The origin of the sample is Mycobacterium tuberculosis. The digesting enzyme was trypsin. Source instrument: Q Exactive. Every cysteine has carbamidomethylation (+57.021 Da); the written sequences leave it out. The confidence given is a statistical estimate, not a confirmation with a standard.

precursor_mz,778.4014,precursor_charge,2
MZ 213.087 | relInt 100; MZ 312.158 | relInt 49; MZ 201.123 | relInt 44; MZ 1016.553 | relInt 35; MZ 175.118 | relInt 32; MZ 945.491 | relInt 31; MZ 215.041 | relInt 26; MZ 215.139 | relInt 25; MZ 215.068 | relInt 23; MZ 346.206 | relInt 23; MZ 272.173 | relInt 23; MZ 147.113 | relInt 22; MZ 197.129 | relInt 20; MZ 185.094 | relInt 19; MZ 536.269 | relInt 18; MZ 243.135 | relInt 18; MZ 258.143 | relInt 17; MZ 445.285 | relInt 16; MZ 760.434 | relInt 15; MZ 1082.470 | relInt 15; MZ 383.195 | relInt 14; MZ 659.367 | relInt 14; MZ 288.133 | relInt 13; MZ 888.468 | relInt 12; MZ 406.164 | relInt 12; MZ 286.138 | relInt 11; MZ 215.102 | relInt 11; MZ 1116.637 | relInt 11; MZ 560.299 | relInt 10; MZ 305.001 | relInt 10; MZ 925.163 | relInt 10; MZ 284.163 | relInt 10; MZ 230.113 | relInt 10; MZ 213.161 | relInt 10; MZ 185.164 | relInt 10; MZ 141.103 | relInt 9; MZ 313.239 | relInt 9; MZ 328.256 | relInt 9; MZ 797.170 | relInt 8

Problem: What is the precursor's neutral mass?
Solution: Neutral mass = 2 × (m/z − 1.00728) = 1554.788 Da.

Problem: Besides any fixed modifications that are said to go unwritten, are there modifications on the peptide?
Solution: None.

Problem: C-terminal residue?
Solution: Lysine, symbol K.

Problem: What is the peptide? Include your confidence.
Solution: DIPDVAGQTVDVAQK
Probability: 99%
Alternatives: nothing close

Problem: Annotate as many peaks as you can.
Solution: 147.113 is y1; 201.123 is a2; 258.143 is y2-NH3; 286.138 is int. DVA; 346.206 is y3; 445.285 is y4; 560.299 is y5; 659.367 is y6; 760.434 is y7; 888.468 is y8; 945.491 is y9; 1016.553 is y10

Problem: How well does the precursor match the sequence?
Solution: Against the calculated m/z of 778.4018, the error is -0.5 ppm.

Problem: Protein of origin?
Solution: Serine/threonine-protein kinase PknB (pknB, P9WI81), residues 496 to 510.

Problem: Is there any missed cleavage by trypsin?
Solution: None were missed.

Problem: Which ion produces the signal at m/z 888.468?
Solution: m/z 888.468 corresponds to y8, i.e. the last 8 residues (QTVDVAQK), charge 1+.